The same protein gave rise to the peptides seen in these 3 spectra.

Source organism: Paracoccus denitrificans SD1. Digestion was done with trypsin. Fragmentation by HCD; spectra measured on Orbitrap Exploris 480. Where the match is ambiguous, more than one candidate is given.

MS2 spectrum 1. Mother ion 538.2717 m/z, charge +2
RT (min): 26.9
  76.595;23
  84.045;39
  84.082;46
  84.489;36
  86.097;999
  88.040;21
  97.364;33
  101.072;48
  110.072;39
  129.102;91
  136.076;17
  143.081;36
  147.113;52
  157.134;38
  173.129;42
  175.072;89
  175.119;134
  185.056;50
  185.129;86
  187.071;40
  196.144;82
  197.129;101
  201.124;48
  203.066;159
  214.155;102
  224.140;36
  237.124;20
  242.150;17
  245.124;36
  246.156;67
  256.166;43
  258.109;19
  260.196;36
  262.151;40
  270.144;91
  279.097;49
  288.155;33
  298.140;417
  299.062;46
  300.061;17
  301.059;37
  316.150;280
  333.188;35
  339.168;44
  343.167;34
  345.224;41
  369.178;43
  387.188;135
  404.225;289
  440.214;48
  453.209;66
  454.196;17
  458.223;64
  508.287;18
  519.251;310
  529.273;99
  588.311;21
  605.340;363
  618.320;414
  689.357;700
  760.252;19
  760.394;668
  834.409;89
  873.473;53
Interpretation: DSLAAVDAASR
Probability correct: 0.99
Peak identities: 86.097 [immonium L/I], 88.040 [a(1)], 143.081 [internal AA], 157.134 [internal LA-CO], 173.129 [internal SL-CO], 175.072 [a(2)], 175.119 [y(1)], 185.056 [b(2)-H2O], 185.129 [internal LA], 187.071 [internal DA], 201.124 [internal SL], 203.066 [b(2)], 245.124 [y(2)-NH3], 256.166 [internal LAA], 258.109 [internal DAA], 262.151 [y(2)], 288.155 [a(3)], 298.140 [b(3)-H2O], 316.150 [b(3)], 333.188 [y(3)], 369.178 [b(4)-H2O], 387.188 [b(4)], 404.225 [y(4)], 440.214 [b(5)-H2O], 458.223 [b(5)], 519.251 [y(5)], 618.320 [y(6)], 689.357 [y(7)], 760.394 [y(8)], 873.473 [y(9)]
Probably co-isolated: QLNDPYVAR, 2+, precursor 538.28. Ions: 242.150 [b(2)], 246.156 [y(2)], 345.224 [y(3)], 508.287 [y(4)], 605.340 [y(5)], 834.409 [y(7)]

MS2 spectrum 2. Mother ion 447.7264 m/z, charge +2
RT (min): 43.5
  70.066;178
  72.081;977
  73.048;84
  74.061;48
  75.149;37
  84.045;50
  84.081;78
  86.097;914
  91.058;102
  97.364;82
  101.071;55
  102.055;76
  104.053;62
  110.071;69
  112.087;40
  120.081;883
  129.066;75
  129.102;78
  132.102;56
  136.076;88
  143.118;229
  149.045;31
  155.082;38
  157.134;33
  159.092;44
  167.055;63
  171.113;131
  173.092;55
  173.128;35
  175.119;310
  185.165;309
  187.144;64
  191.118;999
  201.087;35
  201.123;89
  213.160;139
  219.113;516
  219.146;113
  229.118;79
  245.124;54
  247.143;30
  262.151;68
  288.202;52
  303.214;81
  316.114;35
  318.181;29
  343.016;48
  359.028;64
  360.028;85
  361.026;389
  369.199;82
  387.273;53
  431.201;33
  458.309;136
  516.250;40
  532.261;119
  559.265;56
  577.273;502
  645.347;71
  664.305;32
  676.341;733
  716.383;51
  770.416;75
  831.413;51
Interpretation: AFVEWSR
Probability correct: 0.95
Peak identities: 72.081 [immonium V], 84.045 [immonium E-H2O], 102.055 [immonium E], 112.087 [immonium R-NH3], 120.081 [immonium F], 159.092 [immonium W], 175.119 [y(1)], 191.118 [a(2)], 201.123 [internal VE-CO], 219.113 [b(2)], 229.118 [internal VE], 245.124 [y(2)-NH3], 247.143 [internal FV], 262.151 [y(2)], 318.181 [b(3)], 431.201 [y(3)-NH3], 559.265 [y(4)-H2O], 577.273 [y(4)], 676.341 [y(5)]
Probably co-isolated: VLVAEDALYGHR, 3+, precursor 448.24. Ions: 213.160 [b(2)], 369.199 [y(3)], 532.261 [y(4)], 645.347 [y(5)], 716.383 [y(6)], 831.413 [y(7)]

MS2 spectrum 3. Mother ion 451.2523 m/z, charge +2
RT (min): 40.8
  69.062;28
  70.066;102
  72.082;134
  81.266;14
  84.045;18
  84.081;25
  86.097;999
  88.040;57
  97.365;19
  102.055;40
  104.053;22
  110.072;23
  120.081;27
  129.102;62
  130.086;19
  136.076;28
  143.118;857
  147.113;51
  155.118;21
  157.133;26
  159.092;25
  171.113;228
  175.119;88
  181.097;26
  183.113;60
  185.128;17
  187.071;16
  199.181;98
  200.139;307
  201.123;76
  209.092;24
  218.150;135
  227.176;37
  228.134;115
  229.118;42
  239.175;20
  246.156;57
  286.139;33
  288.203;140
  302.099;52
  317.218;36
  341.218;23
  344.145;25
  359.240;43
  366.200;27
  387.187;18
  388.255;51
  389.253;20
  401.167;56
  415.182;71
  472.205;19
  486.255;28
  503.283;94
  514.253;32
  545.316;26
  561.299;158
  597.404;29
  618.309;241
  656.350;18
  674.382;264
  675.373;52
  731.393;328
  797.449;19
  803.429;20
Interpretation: GLLDDAVAK
Probability correct: 0.99
Peak identities: 72.082 [immonium V], 84.081 [immonium K-NH3], 86.097 [immonium L/I], 88.040 [immonium D], 129.102 [y(1)-H2O], 130.086 [y(1)-NH3], 143.118 [a(2)], 147.113 [y(1)], 171.113 [b(2)], 187.071 [internal DA], 199.181 [internal LL-CO], 200.139 [y(2)-H2O], 201.123 [y(2)-NH3], 218.150 [y(2)], 227.176 [internal LL], 229.118 [internal LD], 286.139 [internal DAV], 302.099 [internal DDA], 317.218 [y(3)], 344.145 [internal LDD], 366.200 [y(7)++], 388.255 [y(4)], 401.167 [internal DDAV], 415.182 [internal LDDA], 486.255 [y(5)-NH3], 503.283 [y(5)], 514.253 [b(5)], 618.309 [y(6)], 731.393 [y(7)]

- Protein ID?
  Aldehyde dehydrogenase (Pden_0180, A1AYF2).

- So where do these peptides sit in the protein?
  DSLAAVDAASR (41-51), AFVEWSR (52-58), GLLDDAVAK (338-346).

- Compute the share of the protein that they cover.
  The peptides cover 27 of the 483 residues, i.e. 6%.